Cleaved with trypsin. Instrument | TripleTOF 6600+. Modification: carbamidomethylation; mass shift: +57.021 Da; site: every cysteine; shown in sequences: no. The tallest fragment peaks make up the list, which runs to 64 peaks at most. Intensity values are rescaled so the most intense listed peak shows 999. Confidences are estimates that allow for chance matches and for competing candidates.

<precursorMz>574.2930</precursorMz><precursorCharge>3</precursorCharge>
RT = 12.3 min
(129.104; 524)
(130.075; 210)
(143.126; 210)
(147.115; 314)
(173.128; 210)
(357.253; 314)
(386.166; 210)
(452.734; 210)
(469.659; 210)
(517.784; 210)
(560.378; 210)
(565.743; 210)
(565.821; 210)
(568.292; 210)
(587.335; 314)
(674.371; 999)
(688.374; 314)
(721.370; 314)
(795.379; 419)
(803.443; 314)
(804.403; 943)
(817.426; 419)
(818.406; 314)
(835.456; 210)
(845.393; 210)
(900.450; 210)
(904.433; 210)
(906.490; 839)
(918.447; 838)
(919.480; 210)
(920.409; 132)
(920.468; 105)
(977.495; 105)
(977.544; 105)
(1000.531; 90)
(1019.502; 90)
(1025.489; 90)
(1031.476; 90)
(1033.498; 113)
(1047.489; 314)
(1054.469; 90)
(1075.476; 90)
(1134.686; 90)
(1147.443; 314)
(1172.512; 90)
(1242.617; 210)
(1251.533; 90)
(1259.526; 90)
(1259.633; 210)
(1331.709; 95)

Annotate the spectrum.
147.115: y1, 357.253: y3, 587.335: y5, 674.371: y6, 452.734: y8²⁺, 1033.498: y9, 804.403: y14²⁺, 688.374: b6, 918.447: b8, 1047.489: b9, 795.379: y14-H2O²⁺, 900.450: b8-H2O, 1019.502: a9, 568.292: p-H2O³⁺

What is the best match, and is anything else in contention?
LGYKPEETESTEPLK
Conf.: 99%